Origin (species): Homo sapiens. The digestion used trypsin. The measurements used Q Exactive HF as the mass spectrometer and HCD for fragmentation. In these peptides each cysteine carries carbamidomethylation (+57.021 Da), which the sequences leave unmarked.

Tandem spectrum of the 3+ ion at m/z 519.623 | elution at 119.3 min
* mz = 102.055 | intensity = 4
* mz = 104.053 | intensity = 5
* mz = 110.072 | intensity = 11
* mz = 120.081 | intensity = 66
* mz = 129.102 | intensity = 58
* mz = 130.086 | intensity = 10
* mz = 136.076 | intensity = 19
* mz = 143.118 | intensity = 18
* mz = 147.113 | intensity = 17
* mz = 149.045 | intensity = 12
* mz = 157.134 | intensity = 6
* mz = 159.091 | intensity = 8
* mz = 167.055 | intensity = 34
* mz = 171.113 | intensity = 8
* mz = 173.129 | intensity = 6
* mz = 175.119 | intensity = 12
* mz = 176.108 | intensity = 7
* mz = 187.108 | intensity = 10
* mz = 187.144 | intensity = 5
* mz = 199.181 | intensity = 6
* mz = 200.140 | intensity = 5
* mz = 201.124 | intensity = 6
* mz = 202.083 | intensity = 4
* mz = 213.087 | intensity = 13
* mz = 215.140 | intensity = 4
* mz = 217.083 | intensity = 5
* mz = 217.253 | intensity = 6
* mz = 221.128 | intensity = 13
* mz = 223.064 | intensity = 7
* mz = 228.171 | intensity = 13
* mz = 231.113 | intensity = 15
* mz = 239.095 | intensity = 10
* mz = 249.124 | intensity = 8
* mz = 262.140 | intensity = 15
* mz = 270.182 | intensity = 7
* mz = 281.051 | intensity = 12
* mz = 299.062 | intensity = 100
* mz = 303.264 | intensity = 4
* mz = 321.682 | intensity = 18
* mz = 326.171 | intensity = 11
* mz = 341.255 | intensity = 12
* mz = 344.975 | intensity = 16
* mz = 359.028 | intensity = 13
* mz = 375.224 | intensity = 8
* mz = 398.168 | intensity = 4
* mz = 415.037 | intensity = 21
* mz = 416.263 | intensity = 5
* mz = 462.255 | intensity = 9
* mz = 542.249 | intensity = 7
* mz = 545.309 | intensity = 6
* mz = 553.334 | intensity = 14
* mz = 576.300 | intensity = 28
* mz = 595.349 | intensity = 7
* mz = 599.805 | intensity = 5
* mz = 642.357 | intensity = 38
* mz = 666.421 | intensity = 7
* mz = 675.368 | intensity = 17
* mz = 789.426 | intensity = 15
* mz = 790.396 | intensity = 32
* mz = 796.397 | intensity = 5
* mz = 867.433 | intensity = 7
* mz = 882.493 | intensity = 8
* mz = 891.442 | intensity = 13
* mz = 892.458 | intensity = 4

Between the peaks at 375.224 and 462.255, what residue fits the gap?
Observed difference: 87.031. Matching residue: serine (S). Residue mass: 87.032.

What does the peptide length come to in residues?
Length: 14 residues.

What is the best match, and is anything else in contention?
- VKIPDLTDVNSIDK [0.99]

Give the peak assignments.
mz,ion
147.113,y1
262.140,y2
375.224,y3
462.255,y4
576.300,y5
675.368,y6
790.396,y7
891.442,y8
228.171,b2
341.255,b3
553.334,b5
666.421,b6
882.493,b8
129.102,y1-H2O
130.086,y1-NH3
599.805,y11-H2O 2+
326.171,internal-IPD
542.249,internal-PDLTD

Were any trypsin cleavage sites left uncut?
Count: 1. Location: after K2.

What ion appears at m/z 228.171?
You are looking at b2 at m/z 228.171, which corresponds to the first 2 residues (VK), charge 1+.